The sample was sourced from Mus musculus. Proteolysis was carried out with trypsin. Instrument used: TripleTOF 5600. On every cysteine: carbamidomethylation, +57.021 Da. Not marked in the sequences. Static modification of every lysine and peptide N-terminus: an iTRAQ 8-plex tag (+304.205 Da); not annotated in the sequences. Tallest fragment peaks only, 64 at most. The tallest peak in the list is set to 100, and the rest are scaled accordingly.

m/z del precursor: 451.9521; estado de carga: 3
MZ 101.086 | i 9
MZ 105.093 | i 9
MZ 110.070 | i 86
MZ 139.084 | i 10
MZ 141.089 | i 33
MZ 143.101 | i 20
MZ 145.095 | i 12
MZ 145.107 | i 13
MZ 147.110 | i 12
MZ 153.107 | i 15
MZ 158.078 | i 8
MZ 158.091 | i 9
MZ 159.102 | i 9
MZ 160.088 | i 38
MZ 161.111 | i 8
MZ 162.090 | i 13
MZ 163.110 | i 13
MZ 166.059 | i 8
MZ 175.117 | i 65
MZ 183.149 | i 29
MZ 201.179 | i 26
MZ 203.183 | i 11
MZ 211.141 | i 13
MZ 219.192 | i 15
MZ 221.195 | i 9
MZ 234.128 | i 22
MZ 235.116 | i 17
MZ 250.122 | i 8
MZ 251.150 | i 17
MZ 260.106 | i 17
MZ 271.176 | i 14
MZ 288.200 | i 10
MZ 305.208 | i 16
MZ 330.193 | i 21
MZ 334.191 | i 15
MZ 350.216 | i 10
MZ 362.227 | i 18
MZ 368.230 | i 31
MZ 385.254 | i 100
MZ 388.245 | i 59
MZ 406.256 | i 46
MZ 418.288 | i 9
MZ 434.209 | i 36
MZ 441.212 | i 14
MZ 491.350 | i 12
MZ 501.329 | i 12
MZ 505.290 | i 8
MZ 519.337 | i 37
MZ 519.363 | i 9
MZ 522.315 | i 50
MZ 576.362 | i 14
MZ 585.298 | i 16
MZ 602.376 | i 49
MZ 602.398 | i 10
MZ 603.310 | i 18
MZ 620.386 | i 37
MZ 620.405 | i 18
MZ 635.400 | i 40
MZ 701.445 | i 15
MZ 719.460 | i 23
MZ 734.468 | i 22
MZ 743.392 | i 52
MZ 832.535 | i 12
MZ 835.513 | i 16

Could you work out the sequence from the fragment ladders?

Precursor neutral mass is 1352.834 Da (m/z 451.9521, charge state 3+).

y series, C-terminal residue first, counted from water plus a proton (19.018):
y1 175.117: +156.099 = R
y2 288.200: +113.083 = L/I
y3 385.254: +97.054 = P
y4 522.315: +137.061 = H
y5 635.400: +113.085 = L/I
y6 734.468: +99.068 = V
y7 835.513: +101.045 = T
Last y ion to whole peptide (MH+): 518.33 = a gap that fits L/I + T, after taking off the terminal +304.21 (order open)

b ladder (N-terminus first), start = proton (1.007):
b1 406.256: +405.249 = T with the terminal +304.21
b2 519.337: +113.081 = L/I
b3 620.386: +101.049 = T
b4 719.460: +99.074 = V
b5 832.535: +113.075 = L/I

The match is TLTVLHPLR (calculated mass 1352.845 Da). Caveat: nothing in these steps tells L from I.

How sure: high
Matched peaks: 175.117: y1 | 288.200: y2 | 385.254: y3 | 522.315: y4 | 635.400: y5 | 734.468: y6 | 835.513: y7 | 406.256: b1 | 519.337: b2 | 620.386: b3 | 719.460: b4 | 832.535: b5 | 158.091: y1-NH3 | 271.176: y2-NH3 | 368.230: y3-NH3 | 505.290: y4-NH3 | 501.329: b2-H2O | 602.376: b3-H2O | 701.445: b4-H2O | 491.350: a2 | 183.149: int PL-CO | 211.141: int PL | 235.116: int HP | 251.150: int LH | 350.216: int VLH | 110.070: imm. H | 305.208: cleaved tag